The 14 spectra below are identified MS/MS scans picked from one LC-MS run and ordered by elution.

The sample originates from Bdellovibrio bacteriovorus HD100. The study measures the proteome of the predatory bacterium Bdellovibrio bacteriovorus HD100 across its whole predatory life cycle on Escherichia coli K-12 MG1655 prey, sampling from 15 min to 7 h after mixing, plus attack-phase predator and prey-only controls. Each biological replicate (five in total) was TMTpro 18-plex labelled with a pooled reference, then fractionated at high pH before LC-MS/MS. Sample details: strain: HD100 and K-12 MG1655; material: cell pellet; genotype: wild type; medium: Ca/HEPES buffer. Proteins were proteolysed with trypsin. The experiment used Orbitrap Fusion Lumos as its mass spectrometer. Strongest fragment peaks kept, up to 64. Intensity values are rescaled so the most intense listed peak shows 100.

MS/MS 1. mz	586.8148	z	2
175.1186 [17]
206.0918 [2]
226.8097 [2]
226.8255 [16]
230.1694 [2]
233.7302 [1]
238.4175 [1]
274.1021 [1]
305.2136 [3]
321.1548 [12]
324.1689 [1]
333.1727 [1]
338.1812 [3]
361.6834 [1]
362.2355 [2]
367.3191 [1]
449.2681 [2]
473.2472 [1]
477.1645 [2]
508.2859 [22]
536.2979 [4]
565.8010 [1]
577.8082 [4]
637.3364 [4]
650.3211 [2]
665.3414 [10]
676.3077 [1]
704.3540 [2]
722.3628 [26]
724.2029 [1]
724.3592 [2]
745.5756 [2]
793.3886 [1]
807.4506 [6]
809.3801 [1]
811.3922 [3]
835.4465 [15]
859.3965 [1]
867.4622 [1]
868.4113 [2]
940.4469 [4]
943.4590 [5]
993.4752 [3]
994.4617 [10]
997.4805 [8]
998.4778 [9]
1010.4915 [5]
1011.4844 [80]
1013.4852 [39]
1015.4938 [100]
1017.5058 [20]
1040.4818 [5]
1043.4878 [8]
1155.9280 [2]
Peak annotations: 722.3628 b5 | 508.2859 y4 | 175.1186 y1 | 835.4465 b6 | 321.1548 y2-NH3 | 665.3414 b4 | 807.4506 a6 | 536.2979 b3 | 577.8082 precursor-H2O++ | 338.1812 y2 | 811.3922 y7 | 305.2136 tag ion | 449.2681 b2 | 704.3540 b5-H2O | 362.2355 b1 | 724.3592 y6 | 793.3886 y7-H2O | 274.1021 int(SEG)
Proposed peptides:
1. (+304.21)-GSSEGIYR, 99%

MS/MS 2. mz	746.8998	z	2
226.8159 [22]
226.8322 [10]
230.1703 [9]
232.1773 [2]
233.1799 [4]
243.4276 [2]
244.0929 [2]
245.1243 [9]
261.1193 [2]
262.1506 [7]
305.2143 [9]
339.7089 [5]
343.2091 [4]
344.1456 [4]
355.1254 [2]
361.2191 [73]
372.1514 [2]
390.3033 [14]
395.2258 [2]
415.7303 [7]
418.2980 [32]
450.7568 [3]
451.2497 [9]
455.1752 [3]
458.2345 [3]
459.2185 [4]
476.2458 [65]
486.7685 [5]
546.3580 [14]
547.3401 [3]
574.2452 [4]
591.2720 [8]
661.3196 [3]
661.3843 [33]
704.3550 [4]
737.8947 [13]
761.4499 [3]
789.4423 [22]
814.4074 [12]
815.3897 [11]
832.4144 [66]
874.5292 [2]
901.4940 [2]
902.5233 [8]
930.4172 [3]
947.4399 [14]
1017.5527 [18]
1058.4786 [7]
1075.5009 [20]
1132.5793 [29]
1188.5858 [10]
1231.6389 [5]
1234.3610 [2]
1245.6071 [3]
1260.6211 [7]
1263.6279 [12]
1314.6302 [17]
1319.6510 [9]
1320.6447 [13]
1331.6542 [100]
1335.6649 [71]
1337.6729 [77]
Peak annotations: 361.2191 y3 | 832.4144 y7 | 476.2458 y4 | 661.3843 b3 | 418.2980 b1 | 1132.5793 b7 | 789.4423 b4 | 1075.5009 y9 | 1017.5527 b6 | 390.3033 a1 | 546.3580 b2 | 947.4399 y8 | 737.8947 precursor-H2O++ | 814.4074 y7-H2O | 815.3897 y7-NH3 | 305.2143 tag ion | 245.1243 y2-NH3 | 591.2720 y5 | 902.5233 b5 | 1058.4786 y9-NH3 | 262.1506 y2 | 1231.6389 b8 | 459.2185 y4-NH3 | 704.3550 y6 | 344.1456 int(IDD) | 574.2452 y5-NH3 | 343.2091 y3-H2O | 930.4172 y8-NH3 | 761.4499 a4 | 458.2345 y4-H2O | 244.0929 int(QD) | 874.5292 a5 | 372.1514 int(QDQ)
Proposed peptides:
1. (+304.21)-LQDQIDDVSR, 90%
2. (+304.21)-LQDQLDDVSR, 5%
These differ only by I and L, which have the same mass.

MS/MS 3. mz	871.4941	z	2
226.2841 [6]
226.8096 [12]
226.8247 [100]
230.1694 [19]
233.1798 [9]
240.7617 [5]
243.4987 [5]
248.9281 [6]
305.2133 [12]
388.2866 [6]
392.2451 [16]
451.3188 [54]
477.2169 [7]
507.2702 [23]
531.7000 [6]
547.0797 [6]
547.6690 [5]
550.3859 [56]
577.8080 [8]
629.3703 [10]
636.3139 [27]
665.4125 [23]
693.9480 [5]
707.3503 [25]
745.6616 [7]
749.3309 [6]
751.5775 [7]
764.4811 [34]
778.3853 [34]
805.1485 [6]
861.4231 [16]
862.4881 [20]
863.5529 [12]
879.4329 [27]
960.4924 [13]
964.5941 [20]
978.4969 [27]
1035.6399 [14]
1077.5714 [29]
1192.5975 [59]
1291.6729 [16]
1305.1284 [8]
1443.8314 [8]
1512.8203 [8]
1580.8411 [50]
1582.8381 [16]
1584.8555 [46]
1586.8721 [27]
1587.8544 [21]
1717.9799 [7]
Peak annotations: 1192.5975 b9 | 550.3859 y2 | 451.3188 y1 | 764.4811 y4 | 778.3853 b5 | 1077.5714 b8 | 879.4329 b6 | 978.4969 b7 | 636.3139 b3 | 707.3503 b4 | 665.4125 y3 | 507.2702 b2 | 964.5941 y6 | 862.4881 precursor-H2O++ | 861.4231 b6-H2O | 392.2451 b1 | 1291.6729 b10 | 1035.6399 y7 | 960.4924 b7-H2O | 305.2133 tag ion | 863.5529 y5
Proposed peptides:
1. (+304.21)-SDEAATVVDVK(+304.21), 99%

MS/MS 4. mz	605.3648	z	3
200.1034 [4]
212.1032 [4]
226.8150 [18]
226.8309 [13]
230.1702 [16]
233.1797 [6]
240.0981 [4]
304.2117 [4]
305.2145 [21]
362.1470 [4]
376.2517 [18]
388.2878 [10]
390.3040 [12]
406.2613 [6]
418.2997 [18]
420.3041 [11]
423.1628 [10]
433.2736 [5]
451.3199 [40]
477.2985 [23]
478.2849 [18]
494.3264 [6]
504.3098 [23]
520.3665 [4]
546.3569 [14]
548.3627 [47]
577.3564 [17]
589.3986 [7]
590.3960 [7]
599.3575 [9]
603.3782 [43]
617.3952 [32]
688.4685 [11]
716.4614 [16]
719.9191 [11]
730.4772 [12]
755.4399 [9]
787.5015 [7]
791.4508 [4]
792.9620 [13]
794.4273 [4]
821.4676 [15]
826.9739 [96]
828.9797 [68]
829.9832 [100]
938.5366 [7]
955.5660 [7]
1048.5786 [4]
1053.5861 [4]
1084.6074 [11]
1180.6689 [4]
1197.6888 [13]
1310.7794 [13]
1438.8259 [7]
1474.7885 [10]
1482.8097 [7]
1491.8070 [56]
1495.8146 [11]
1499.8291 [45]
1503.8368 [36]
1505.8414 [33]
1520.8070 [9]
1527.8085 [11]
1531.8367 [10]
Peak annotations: 617.3952 b3 | 504.3098 b2 | 305.2145 tag ion | 376.2517 b1 | 478.2849 y5++ | 1197.6888 y7 | 1310.7794 y8 | 730.4772 b4 | 719.9191 y9++ | 1084.6074 y6 | 955.5660 y5 | 1438.8259 y9 | 590.3960 y2-NH3 | 589.3986 a3 | 938.5366 y5-NH3 | 304.2117 y2++ | 1180.6689 y7-NH3
Proposed peptides:
1. (+304.21)-AQLLENSFK(+304.21)R, 99%

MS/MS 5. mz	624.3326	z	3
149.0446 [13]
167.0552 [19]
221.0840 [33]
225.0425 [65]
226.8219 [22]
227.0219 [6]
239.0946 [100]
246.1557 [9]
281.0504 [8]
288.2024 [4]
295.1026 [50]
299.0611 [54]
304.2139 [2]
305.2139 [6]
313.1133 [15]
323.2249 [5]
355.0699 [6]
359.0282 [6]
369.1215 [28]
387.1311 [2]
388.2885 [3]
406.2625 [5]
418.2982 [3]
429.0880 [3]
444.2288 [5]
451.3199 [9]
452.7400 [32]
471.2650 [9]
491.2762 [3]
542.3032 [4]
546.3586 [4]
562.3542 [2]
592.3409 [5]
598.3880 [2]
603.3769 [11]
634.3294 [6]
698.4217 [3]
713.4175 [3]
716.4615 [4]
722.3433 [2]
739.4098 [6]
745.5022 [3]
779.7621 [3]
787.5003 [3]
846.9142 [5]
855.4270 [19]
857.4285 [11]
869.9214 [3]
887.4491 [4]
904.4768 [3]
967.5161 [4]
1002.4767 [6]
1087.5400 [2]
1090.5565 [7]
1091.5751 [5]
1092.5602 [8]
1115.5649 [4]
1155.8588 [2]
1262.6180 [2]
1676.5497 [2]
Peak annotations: 452.7400 y7++ | 471.2650 y4 | 246.1557 y2 | 305.2139 tag ion | 634.3294 y5 | 739.4098 b3 | 1002.4767 y8-NH3 | 592.3409 b2 | 406.2625 b1 | 444.2288 y7-NH3++ | 887.4491 y7-NH3 | 967.5161 b5 | 1115.5649 y9-NH3 | 904.4768 y7 | 1262.6180 y10-NH3
Proposed peptides:
1. (+304.21)-TWFLDNRYPQAR, 90%

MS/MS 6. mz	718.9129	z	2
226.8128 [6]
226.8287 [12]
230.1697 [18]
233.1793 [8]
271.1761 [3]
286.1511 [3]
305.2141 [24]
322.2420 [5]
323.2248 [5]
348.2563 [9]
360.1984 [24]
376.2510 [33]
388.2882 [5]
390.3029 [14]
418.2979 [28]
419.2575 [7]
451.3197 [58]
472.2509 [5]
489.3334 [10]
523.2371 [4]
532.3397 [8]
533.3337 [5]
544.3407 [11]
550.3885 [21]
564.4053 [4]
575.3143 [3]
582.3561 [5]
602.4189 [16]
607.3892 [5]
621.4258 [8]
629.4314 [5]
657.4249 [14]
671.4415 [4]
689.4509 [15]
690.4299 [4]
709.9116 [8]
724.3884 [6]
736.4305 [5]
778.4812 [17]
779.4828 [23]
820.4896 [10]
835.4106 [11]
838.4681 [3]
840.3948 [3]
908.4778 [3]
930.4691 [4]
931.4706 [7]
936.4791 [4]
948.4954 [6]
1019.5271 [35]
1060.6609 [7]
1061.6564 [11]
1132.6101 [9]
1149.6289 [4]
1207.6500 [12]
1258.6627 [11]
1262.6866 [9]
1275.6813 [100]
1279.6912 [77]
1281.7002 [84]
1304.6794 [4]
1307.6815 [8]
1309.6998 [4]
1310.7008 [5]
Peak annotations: 1019.5271 y9 | 418.2979 b1 | 305.2141 tag ion | 602.4189 b3 | 689.4509 b4 | 390.3029 a1 | 835.4106 y7 | 489.3334 b2 | 820.4896 b5 | 1132.6101 b8-NH3 | 709.9116 precursor-H2O++ | 931.4706 y8-NH3 | 948.4954 y8 | 472.2509 y4-NH3 | 671.4415 b4-H2O | 1149.6289 b8 | 930.4691 y8-H2O | 271.1761 y2-NH3
Proposed peptides:
1. (+304.21)-LALSMQNSLR, 99%

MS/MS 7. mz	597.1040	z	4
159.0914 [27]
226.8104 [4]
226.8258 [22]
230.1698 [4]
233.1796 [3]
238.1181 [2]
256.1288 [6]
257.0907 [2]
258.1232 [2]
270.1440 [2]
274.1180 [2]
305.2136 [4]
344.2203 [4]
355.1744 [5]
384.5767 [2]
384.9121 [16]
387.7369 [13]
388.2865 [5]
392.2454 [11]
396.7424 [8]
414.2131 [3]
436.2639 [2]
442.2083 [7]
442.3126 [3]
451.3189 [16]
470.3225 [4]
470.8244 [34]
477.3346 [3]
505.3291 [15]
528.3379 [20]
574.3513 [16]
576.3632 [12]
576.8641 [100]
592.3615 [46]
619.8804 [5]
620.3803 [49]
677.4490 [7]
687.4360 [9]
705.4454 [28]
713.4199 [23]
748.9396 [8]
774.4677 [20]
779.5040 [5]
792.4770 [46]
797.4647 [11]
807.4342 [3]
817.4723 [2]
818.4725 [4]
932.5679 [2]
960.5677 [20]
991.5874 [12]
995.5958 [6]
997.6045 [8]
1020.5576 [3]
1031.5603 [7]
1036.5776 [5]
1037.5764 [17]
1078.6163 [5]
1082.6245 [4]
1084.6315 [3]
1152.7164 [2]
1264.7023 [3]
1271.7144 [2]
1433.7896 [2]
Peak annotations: 576.8641 y5++ | 620.3803 y6++ | 792.4770 b5 | 592.3615 b3 | 470.8244 y3++ | 705.4454 b4 | 159.0914 immonium W | 713.4199 y7++ | 960.5677 b7 | 774.4677 b5-H2O | 528.3379 y4++ | 384.9121 y5+++ | 451.3189 y1 | 574.3513 b3-H2O | 505.3291 b2 | 797.4647 y9++ | 392.2454 b1 | 687.4360 b4-H2O | 748.9396 y8++ | 677.4490 a4 | 442.2083 int(SPAW) | 256.1288 int(SPA) | 355.1744 int(PAW) | 305.2136 tag ion | 477.3346 a2 | 442.3126 y2++ | 238.1181 int(SPA-H2O) | 258.1232 int(AW) | 274.1180 int(WS) | 932.5679 a7 | 1152.7164 y5
Proposed peptides:
1. (+304.21)-SISISPAWSPDGK(+304.21)K(+304.21), 99%

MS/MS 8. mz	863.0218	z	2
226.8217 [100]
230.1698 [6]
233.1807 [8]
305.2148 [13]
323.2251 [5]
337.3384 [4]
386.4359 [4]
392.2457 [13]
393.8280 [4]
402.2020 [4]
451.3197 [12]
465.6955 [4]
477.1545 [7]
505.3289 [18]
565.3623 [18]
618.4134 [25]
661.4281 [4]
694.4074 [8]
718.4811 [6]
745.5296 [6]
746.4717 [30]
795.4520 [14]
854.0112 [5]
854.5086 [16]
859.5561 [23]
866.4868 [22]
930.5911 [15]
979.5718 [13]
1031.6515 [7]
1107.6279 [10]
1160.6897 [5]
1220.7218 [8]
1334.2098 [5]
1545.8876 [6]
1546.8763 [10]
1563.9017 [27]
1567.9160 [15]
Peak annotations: 746.4717 b4 | 618.4134 b3 | 859.5561 b5 | 866.4868 y5 | 565.3623 y2 | 505.3289 b2 | 854.5086 precursor-NH3++ | 930.5911 b6 | 795.4520 y4 | 979.5718 y6 | 305.2148 tag ion | 392.2457 b1 | 451.3197 y1 | 1107.6279 y7 | 694.4074 y3 | 1220.7218 y8 | 718.4811 a4 | 854.0112 precursor-H2O++ | 1160.6897 b8
Proposed peptides:
1. (+304.21)-SLLQIATENK(+304.21), 99%

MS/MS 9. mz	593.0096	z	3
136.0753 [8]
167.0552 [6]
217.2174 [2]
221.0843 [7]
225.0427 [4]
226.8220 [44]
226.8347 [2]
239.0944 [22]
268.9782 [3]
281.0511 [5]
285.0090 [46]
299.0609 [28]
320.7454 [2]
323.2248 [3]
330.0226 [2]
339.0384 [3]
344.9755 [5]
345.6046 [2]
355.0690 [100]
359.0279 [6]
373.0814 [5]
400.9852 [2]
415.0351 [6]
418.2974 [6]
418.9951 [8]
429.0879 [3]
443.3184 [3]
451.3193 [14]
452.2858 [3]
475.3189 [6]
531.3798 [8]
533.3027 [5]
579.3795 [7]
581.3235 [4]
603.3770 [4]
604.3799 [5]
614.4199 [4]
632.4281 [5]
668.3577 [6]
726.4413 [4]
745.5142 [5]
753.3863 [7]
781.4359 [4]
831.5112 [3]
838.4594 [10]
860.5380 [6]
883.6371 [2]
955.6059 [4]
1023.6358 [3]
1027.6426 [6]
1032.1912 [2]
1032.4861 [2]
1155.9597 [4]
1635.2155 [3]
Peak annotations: 451.3193 y1 | 838.4594 b5 | 579.3795 y2 | 668.3577 b3 | 781.4359 b4 | 726.4413 y3 | 581.3235 b2 | 452.2858 b1
Proposed peptides:
1. (+304.21)-FESLGVNFQK(+304.21), 90%

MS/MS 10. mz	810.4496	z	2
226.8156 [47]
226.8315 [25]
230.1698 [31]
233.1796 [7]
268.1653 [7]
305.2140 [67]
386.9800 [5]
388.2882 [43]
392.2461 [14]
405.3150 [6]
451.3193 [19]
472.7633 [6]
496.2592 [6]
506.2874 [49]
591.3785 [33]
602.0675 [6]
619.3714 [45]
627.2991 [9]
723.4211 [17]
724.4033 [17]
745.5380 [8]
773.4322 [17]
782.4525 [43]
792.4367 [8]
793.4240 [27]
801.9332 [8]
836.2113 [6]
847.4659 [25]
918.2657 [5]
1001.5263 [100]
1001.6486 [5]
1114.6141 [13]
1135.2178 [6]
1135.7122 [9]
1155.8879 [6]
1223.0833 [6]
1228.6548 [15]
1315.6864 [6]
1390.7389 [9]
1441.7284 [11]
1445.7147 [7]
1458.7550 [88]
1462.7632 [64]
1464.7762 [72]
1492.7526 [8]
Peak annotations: 1001.5263 y9 | 305.2140 tag ion | 506.2874 b2 | 619.3714 b3 | 591.3785 a3 | 847.4659 b5 | 773.4322 y7 | 1228.6548 y11 | 392.2461 b1 | 1114.6141 b8 | 627.2991 int(PMPLGM) | 801.9332 precursor-NH3++ | 268.1653 int(PLG) | 496.2592 int(PMPLG)
Proposed peptides:
1. (+304.21)-SNIPMPLGMVTR, 90%

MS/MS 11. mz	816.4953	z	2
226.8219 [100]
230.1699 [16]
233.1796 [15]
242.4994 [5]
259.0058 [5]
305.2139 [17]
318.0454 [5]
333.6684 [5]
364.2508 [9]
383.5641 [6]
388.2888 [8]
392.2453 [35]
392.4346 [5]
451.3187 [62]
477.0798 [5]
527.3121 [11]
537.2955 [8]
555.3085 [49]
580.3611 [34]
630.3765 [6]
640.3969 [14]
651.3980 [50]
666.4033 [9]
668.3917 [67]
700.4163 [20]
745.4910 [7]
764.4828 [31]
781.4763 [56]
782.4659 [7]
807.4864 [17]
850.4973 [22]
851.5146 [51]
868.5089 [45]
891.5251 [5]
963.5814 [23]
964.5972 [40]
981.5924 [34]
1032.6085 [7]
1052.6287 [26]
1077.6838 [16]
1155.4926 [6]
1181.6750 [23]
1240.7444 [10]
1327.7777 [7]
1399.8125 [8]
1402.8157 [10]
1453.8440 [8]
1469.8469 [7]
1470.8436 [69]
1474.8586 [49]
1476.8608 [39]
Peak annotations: 668.3917 b3 | 451.3187 y1 | 781.4763 b4 | 851.5146 y5 | 651.3980 y3 | 555.3085 b2 | 868.5089 b5 | 964.5972 y6 | 392.2453 b1 | 580.3611 y2 | 981.5924 b6 | 764.4828 y4 | 1052.6287 b7 | 1181.6750 b8 | 963.5814 b6-H2O | 850.4973 b5-H2O | 305.2139 tag ion | 807.4864 precursor-H2O++ | 1077.6838 y7 | 640.3969 a3 | 527.3121 a2 | 1240.7444 y8 | 364.2508 a1 | 537.2955 b2-H2O
Proposed peptides:
1. (+304.21)-SYILSLAEK(+304.21), 99%

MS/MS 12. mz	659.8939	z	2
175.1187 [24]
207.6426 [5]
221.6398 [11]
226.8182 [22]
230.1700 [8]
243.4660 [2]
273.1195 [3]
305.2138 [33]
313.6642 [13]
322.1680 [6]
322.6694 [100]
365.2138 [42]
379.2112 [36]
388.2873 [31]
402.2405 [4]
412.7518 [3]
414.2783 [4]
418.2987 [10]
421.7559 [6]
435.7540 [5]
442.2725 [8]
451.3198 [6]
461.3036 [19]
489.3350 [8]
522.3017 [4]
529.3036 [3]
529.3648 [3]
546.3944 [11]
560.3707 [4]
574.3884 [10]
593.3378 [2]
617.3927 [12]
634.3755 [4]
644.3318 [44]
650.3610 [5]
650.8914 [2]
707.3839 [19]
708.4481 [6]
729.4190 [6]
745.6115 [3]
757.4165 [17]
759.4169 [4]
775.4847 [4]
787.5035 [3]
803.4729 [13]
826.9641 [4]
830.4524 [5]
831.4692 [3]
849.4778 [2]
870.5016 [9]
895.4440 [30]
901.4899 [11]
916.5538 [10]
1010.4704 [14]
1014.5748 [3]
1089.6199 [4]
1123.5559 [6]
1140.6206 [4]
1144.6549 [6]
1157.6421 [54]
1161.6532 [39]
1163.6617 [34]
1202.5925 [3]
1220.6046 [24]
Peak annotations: 305.2138 tag ion | 175.1187 y1 | 803.4729 b5 | 617.3927 b4 | 901.4899 y8 | 418.2987 b1 | 916.5538 b6 | 489.3350 b2 | 1144.6549 b8 | 830.4524 y7 | 759.4169 y6 | 560.3707 b3 | 273.1195 y2-NH3 | 650.8914 precursor-H2O++
Proposed peptides:
1. (+304.21)-LAAGWLIDR, 90%

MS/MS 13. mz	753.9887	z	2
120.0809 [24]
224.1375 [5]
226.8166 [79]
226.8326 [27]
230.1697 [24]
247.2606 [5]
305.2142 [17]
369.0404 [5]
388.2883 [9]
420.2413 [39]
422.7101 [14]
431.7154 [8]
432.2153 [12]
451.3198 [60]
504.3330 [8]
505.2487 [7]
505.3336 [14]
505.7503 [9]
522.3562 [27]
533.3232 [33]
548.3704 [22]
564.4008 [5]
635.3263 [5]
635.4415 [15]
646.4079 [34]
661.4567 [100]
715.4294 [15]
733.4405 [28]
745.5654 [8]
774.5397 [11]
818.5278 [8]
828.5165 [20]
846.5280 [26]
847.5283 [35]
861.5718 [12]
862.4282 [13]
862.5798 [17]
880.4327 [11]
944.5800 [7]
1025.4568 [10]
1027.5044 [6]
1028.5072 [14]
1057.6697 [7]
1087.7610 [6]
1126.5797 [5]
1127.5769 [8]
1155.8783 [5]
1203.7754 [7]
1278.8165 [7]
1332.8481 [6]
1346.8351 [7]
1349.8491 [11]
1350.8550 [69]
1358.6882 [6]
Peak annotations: 661.4567 y3 | 451.3198 y1 | 420.2413 b1 | 646.4079 b3 | 533.3232 b2 | 733.4405 b4 | 846.5280 b5 | 828.5165 b5-H2O | 305.2142 tag ion | 715.4294 b4-H2O | 505.3336 a2 | 861.5718 y5 | 774.5397 y4 | 818.5278 a5 | 564.4008 y2
Proposed peptides:
1. (+304.21)-DLISLPLK(+304.21), 99%

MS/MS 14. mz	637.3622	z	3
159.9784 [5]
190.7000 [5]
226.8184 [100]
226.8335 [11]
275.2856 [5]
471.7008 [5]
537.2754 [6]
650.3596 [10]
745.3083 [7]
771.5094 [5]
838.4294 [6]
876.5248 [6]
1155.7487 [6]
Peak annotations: 650.3596 y6 | 537.2754 y5 | 876.5248 y8 | 838.4294 b5
Proposed peptides:
1. (+304.21)-M(+15.99)ELGSPVILISAFGR, 90%